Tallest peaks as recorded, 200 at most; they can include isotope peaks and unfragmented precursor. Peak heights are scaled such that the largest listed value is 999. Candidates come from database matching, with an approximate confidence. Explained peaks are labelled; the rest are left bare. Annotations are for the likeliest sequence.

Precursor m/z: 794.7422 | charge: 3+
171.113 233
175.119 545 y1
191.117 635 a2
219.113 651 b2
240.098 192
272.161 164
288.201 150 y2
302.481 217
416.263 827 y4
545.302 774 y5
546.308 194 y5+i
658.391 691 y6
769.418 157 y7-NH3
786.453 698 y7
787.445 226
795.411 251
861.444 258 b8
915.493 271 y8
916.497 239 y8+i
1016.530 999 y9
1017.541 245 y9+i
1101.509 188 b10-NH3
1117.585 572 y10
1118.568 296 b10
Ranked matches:
#1 FASQDKAIEQFTTEQLEGALR | 0.90
Share of listed intensity explained: 87% | Bonds covered: 12 of 20 | Observed mass: 2381.205 Da

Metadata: Origin (species): Microbacterium sp. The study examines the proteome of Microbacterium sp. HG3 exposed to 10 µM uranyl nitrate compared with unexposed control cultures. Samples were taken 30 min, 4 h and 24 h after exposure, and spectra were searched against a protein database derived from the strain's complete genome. Sample conditions: strain: HG3. The protease used was trypsin. Measured on Q Exactive HF.